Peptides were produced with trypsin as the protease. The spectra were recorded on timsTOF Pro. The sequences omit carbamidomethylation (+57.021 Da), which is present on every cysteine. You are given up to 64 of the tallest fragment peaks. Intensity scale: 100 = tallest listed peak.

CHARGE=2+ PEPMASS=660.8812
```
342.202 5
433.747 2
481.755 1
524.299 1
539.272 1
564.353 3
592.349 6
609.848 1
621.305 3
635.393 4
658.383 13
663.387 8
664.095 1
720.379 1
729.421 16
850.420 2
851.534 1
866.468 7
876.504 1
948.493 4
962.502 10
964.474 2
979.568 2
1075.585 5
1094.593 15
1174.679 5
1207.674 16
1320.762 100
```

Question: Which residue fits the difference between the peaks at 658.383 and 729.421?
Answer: The observed gap, 71.038, agrees with the residue mass of alanine (A), 71.037.

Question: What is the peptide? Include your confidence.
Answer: IIDLHAPSDIVK
Conf.: almost certain, 99%

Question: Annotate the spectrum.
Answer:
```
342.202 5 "b3"
433.747 2 "y8^2+"
481.755 1 "b9^2+"
524.299 1 "unassigned"
539.272 1 "unassigned"
564.353 3 "a5"
592.349 6 "b5"
609.848 1 "unassigned"
621.305 3 "unassigned"
635.393 4 "a6"
658.383 13 "y6"
663.387 8 "b6"
664.095 1 "unassigned"
720.379 1 "unassigned"
729.421 16 "y7"
850.420 2 "unassigned"
851.534 1 "unassigned"
866.468 7 "unassigned"
876.504 1 "unassigned"
948.493 4 "unassigned"
962.502 10 "b9"
964.474 2 "unassigned"
979.568 2 "y9"
1075.585 5 "b10"
1094.593 15 "y10"
1174.679 5 "unassigned"
1207.674 16 "y11"
1320.762 100 "precursor"
```

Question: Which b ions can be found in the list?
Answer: b3, b5, b6, b9 and b10.

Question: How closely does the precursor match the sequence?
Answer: The expected m/z is 660.8797, making the error +2.2 ppm.